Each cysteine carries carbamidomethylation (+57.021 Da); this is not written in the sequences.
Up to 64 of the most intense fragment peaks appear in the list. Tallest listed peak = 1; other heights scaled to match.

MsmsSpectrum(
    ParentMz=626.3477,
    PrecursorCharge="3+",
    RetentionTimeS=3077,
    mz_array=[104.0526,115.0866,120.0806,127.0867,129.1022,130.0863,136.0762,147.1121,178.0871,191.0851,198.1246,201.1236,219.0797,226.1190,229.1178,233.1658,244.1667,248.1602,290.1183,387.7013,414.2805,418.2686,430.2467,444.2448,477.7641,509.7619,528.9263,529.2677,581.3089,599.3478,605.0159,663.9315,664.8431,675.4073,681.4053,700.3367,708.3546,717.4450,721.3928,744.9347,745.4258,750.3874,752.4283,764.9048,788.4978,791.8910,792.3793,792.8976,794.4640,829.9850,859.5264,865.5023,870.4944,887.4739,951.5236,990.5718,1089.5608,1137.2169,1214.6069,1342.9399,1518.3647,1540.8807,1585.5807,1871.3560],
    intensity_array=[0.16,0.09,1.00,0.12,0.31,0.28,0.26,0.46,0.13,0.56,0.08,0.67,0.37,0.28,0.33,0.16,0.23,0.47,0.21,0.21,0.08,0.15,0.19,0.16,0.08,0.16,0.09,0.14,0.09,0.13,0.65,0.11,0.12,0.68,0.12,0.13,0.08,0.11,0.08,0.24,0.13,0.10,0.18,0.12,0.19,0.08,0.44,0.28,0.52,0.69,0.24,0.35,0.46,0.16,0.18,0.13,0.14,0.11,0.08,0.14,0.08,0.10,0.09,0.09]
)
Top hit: M[+15.9949]AAVQRTLMALGSLAVTK (secure)
Mods: oxidation on M1
Elemental formula: C80H145N23O24S2
Theoretical neutral mass: 1876.0274 Da
Precursor mass error: -3.3 ppm
Matched intensity: 57%
Protein: Transgelin (TAGLN, Q01995)
Residues: 123-140
Explained peaks: imm(M) at 104.0526 | y1-H2O at 129.1022 | y1-NH3 at 130.0863 | y1 at 147.1121 | a2 at 191.0851 | y4-NH3²⁺ at 201.1236 | b2 at 219.0797 | b3-CH4SO at 226.1190 | y2 at 248.1602 | b3 at 290.1183 | b7²⁺ at 387.7013 | y4 at 418.2686 | b8²⁺ at 444.2448 | b9²⁺ at 509.7619 | precursor-CH4SO³⁺ at 605.0159 | b13-H2O²⁺ at 664.8431 | y7 at 675.4073 | b14-H2O²⁺ at 721.3928 | y14²⁺ at 744.9347 | y8 at 788.4978 | y15²⁺ at 794.4640 | y16²⁺ at 829.9850 | y9 at 859.5264 | y17²⁺ at 865.5023 | b8 at 887.4739 | y10 at 990.5718 | b10 at 1089.5608

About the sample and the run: Sampled organism(s): Homo sapiens. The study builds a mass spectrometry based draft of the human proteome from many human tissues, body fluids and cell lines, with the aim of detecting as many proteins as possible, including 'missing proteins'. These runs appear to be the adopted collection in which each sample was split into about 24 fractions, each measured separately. Which fragmentation method? HCD.